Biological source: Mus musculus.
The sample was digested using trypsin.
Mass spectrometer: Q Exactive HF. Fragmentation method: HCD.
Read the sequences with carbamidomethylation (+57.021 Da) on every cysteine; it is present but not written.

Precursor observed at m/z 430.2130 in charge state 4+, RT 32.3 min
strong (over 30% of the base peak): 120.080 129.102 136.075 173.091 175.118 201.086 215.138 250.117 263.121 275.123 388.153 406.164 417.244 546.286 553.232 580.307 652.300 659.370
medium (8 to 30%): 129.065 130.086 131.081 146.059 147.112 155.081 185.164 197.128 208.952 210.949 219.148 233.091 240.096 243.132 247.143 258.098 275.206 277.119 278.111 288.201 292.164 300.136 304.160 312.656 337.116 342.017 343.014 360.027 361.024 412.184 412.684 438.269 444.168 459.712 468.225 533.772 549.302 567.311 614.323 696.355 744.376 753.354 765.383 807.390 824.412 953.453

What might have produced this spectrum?
* HHMFVLEQEEYKK | 0.99

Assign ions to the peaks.
120.080 → imm(F)
129.102 → y1-H2O
130.086 → y1-NH3
136.075 → imm(Y)
147.112 → y1
275.123 → b2
275.206 → y2
277.119 → b4(2+)
388.153 → b3-H2O
406.164 → b3
438.269 → y3
468.225 → y7-H2O(2+)
533.772 → y8(2+)
549.302 → y4-H2O
553.232 → b4
567.311 → y4
652.300 → b5
696.355 → y5
765.383 → b6
807.390 → y6-NH3
824.412 → y6
953.453 → y7

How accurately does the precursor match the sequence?
By calculation the m/z is 430.2146, which means an error of -3.8 ppm.